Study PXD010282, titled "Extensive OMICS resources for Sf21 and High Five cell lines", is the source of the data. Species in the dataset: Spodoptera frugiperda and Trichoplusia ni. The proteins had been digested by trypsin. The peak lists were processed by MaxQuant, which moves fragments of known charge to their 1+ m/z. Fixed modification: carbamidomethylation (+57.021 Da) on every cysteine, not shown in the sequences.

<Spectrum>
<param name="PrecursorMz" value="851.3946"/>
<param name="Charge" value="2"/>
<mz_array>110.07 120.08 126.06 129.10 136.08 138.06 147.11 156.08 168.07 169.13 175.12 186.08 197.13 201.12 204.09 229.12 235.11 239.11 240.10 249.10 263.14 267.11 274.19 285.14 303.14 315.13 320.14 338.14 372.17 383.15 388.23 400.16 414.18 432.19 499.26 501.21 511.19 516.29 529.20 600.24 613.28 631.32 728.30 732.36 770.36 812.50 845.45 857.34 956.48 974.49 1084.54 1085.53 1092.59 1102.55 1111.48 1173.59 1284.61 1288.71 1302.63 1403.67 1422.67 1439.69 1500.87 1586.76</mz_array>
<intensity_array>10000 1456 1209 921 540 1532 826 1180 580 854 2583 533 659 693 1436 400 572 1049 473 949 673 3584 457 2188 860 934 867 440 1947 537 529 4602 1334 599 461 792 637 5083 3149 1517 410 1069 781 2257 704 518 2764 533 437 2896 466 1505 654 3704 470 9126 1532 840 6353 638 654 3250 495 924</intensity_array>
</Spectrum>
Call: N[Deamidated]FHEAQELTDQNVR (confidence 0.95)
Modified residues: deamidation on N1 | Chemical formula: C71H108N22O27 | Calculated mass: 1700.7754 Da | Precursor mass error: -0.5 ppm | Cleavages seen: 13 of 13 | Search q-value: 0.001 | Observed mass: 1700.775 Da | Order taken from the database: none
Labelled peaks: [(175.12, "y1 +R"), (274.19, "y2 +V"), (388.23, "y3 +N"), (516.29, "y4 +Q"), (631.32, "y5 +D"), (732.36, "y6 +T"), (845.45, "y7 +L"), (974.49, "y8 +E"), (1102.55, "y9 +Q"), (1173.59, "y10 +A"), (1302.63, "y11 +E"), (1439.69, "y12 +H"), (1586.76, "y13 +F"), (400.16, "b3 +N[Deamidated]FH"), (529.20, "b4 +E"), (600.24, "b5 +A"), (728.30, "b6 +Q"), (857.34, "b7 +E"), (499.26, "y4-NH3"), (956.48, "y8-H2O"), (1084.54, "y9-H2O"), (1085.53, "y9-NH3"), (1284.61, "y11-H2O"), (1422.67, "y12-NH3"), (235.11, "a2"), (372.17, "a3"), (501.21, "a4"), (239.11, "int. HE-CO"), (249.10, "int. HE-H2O"), (267.11, "int. HE"), (285.14, "int. FH"), (320.14, "int. HEA-H2O"), (338.14, "int. HEA"), (414.18, "int. FHE"), (110.07, "Imm-H"), (120.08, "Imm-F")]